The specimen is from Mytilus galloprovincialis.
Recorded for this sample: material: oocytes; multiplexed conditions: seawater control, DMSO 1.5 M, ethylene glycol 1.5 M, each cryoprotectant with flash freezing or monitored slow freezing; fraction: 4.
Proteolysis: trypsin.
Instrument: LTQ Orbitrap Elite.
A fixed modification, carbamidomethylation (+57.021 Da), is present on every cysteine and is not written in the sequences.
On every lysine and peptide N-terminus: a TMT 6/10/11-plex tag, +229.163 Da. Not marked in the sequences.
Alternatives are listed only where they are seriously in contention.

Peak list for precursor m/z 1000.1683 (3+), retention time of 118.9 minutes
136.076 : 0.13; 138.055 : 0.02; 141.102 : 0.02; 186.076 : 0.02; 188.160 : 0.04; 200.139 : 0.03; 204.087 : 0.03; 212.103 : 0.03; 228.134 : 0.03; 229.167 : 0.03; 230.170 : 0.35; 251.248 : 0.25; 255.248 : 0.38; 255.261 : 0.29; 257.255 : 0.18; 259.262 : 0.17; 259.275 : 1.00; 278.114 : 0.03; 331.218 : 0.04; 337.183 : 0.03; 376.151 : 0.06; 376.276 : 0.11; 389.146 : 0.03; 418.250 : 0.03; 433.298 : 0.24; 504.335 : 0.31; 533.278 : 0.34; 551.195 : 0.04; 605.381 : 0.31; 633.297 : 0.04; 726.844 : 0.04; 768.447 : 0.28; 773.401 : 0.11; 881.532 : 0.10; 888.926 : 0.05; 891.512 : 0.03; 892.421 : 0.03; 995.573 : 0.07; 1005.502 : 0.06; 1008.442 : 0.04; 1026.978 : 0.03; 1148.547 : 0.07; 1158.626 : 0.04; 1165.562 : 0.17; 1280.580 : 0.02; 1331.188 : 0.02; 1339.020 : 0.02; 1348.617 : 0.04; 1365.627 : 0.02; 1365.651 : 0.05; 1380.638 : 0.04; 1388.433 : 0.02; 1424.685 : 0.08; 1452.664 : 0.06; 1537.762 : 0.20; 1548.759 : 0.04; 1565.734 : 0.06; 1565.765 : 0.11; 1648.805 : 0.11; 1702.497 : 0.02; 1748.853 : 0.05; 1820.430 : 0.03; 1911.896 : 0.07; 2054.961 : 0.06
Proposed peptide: TSDTRPYDAESIM(+15.99)QYNLYTAGK
Estimated confidence: 99%
Calculated monoisotopic mass: 2997.4795 Da; Error: +1.2 ppm; Intensity explained: 48%; From protein: Metalloendopeptidase (MGAL_10B008861, A0A8B6E1G7); Protein's organism: Mytilus galloprovincialis; Order taken from the database: T4-D8, A9-E10, M13-Q14
Assignments: immonium Y (136.076) | cleaved tag (230.170) | b1 (331.218) | int(PYD) (376.151) | y1 (376.276) | b2 (418.250) | y2 (433.298) | y3 (504.335) | b3 (533.278) | y4 (605.381) | b11^2 (726.844) | y5 (768.447) | b5-NH3 (773.401) | y6 (881.532) | y7 (995.573) | b8-NH3 (1148.547) | y8 (1158.626) | b8 (1165.562) | b10-NH3 (1348.617) | b10 (1365.651) | a12 (1537.762) | b12 (1565.765) | b13-CH4SO (1648.805)